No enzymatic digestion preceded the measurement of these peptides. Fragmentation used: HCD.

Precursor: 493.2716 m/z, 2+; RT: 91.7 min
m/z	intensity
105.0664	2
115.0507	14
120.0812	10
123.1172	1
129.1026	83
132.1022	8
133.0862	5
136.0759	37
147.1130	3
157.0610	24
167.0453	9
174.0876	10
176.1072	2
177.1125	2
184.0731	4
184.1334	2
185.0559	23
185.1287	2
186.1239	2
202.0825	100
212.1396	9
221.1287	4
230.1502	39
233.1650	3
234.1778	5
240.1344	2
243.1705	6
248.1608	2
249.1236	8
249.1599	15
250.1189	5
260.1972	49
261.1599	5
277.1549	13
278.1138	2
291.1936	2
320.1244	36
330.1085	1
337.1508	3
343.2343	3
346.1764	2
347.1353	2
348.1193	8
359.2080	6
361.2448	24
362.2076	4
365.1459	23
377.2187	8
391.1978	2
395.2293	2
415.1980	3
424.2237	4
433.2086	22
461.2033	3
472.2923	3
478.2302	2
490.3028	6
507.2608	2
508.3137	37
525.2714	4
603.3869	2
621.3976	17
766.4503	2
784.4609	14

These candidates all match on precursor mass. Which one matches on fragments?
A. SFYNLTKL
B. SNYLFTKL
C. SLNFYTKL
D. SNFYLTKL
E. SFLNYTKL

The peptide is SNYLFTKL (B). Match counts for b and y ions: 3 for A, 9 for B, 3 for C, 5 for D and 3 for E.

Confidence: almost certain
What each peak is: 120.0812 -> imm. F, 132.1022 -> y1, 136.0759 -> imm. Y, 174.0876 -> a2, 184.0731 -> b2-H2O, 185.0559 -> b2-NH3, 202.0825 -> b2, 212.1396 -> int. TK-H2O, 221.1287 -> int. FT-CO, 230.1502 -> int. TK, 233.1650 -> int. LF-CO, 243.1705 -> y2-NH3, 249.1236 -> int. FT, 249.1599 -> int. YL-CO, 250.1189 -> int. NY-CO, 260.1972 -> y2, 261.1599 -> int. LF, 277.1549 -> int. YL, 278.1138 -> int. NY, 337.1508 -> a3, 343.2343 -> y3-H2O, 347.1353 -> b3-H2O, 348.1193 -> b3-NH3, 359.2080 -> int. FTK-H2O, 361.2448 -> y3, 362.2076 -> int. LFT, 365.1459 -> b3, 377.2187 -> int. FTK, 391.1978 -> int. NYL, 424.2237 -> int. YLF, 461.2033 -> b4-NH3, 478.2302 -> b4, 490.3028 -> y4-H2O, 508.3137 -> y4, 525.2714 -> int. YLFT, 603.3869 -> y5-H2O, 621.3976 -> y5, 766.4503 -> y6-H2O, 784.4609 -> y6